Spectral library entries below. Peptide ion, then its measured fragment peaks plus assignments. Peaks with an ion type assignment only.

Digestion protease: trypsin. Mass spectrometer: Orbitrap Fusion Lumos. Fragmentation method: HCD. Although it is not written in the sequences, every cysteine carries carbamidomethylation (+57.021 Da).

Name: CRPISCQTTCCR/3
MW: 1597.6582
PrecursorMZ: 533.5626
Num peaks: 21
133.044 22 a1
175.119 9 y1
307.658 15 b5++
317.139 22 b2
335.151 39 y2
404.166 11 y6-H2O++
451.704 9 b7++
484.674 11 y7-NH3++
493.223 11 b8-H2O++
495.181 47 y3
499.282 12 a4
527.277 53 b4
527.558 13 p-H2O+++
596.230 86 y4
596.298 22 b5-H2O
614.309 54 b5
697.278 100 y5
774.342 33 b6
808.308 28 y6-NH3
825.337 24 y6
902.402 21 b7
Est. probability: 99%